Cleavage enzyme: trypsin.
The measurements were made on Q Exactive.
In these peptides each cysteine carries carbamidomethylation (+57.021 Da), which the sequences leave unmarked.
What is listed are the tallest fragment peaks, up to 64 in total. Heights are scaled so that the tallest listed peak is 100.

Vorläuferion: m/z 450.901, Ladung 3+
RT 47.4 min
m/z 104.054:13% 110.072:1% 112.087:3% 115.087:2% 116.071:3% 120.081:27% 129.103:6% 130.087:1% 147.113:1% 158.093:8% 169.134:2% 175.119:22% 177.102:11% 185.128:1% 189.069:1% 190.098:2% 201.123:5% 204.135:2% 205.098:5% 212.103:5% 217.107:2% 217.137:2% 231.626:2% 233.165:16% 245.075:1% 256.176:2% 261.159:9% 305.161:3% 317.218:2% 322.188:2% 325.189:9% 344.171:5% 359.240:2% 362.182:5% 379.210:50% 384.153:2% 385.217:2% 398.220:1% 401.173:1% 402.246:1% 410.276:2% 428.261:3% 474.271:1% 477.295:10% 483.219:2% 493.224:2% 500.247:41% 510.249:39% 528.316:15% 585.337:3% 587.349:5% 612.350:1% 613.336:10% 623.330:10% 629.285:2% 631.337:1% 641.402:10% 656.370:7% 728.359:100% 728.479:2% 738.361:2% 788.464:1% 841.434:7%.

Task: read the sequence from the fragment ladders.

The precursor is at m/z 450.901, its charge is 3+, and its neutral mass is 1349.681 Da.

The y ladder begins at 19.018 (water plus a proton) and is read from the C-terminus:
y1 175.119: +156.101 = R
y2 322.188: +147.069 = F
y3 379.210: +57.022 = G
y4 510.249: +131.039 = M
y5 623.330: +113.081 = L/I
y6 738.361: +115.031 = D
Spacing between the final y ion and MH+: 612.33 = a gap (residues unknown)

b series (read from the N-terminus; start 1.007, a proton):
b2 256.176: +255.169 = a mass that would fit R + V
b3 385.217: +129.041 = E
b4 500.247: +115.030 = D
b5 613.336: +113.089 = L/I
b6 728.359: +115.023 = D
b7 841.434: +113.075 = L/I

Combined: {255.169}EDLDLMGFR. These steps give only the mass of each gap. L stands for leucine or isoleucine, which have the same mass.

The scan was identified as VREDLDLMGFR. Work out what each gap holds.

255.169 Da is VR, whose residues add up to 255.170.
The peptide's calculated mass is 1349.676 Da.

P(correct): 0.99
Ion assignments:
728.36	b(6)
379.21	y(3)
500.25	b(4)
510.25	y(4)
120.08	imm. F
175.12	y(1)
104.05	imm. M
177.10	int(GF-CO)
623.33	y(5)
613.34	b(5)
158.09	y(1)-NH3
841.43	b(7)
362.18	y(3)-NH3
205.10	int(GF)
112.09	imm. R-NH3
305.16	y(2)-NH3
738.36	y(6)
385.22	b(3)
256.18	b(2)
493.22	y(4)-NH3
483.22	b(4)-NH3
322.19	y(2)
189.07	int(MG)
Likely interfering peptide: IFLPNLGK (2+), giving y(1) 147.11, y(2) 204.14, b(2) 261.16, y(3) 317.22, y(5) 528.32, b(5) 585.34, y(6) 641.40, y(7) 788.46